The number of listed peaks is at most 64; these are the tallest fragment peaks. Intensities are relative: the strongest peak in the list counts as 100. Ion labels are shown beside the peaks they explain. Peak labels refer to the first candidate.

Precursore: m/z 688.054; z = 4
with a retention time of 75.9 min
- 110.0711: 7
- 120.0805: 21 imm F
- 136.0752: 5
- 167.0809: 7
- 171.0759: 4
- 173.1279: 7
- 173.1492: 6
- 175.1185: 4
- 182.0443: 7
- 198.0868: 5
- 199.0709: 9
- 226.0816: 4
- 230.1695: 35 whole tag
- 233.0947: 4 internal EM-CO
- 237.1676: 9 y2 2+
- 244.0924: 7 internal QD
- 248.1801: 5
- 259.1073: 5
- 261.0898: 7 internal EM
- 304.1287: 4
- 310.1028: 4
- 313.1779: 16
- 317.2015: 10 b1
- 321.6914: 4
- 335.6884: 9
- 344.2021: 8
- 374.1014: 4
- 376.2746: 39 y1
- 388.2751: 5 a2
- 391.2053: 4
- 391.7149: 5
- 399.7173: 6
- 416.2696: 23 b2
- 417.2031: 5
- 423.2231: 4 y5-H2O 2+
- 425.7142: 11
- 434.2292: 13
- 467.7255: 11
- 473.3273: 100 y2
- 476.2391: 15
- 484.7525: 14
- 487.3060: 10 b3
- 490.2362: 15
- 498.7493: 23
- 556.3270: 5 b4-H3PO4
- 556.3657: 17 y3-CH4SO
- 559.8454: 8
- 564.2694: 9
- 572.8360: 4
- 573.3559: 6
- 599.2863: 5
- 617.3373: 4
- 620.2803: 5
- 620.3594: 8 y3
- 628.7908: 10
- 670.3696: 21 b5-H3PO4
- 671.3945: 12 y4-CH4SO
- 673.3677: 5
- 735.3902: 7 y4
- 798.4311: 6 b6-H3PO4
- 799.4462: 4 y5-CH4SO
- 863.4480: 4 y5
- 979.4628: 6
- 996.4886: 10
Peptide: [TMT6plex]-SVAS[Phospho]NQS[Phospho]EMEFSSLQDM[Oxidation]PK[TMT6plex]
Confidence: tentative
Competing matches: [TMT6plex]-SVAS[Phospho]NQSEMEFS[Phospho]SLQDM[Oxidation]PK[TMT6plex] - doubtful; [TMT6plex]-SVAS[Phospho]NQSEMEFSS[Phospho]LQDM[Oxidation]PK[TMT6plex] - doubtful
These differ only in where the modification sits.
Taxon: Homo sapiens

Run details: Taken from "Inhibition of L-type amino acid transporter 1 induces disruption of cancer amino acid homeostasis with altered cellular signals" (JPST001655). Sample origin: Homo sapiens. Sample details: material: biliary tract cancer cells; strain: KKU-100; time: 15 min; extract: Fe(III)-IMAC phosphopeptide enrichment. Proteolysis: trypsin. The mass spectrometer used for acquisition was Q Exactive.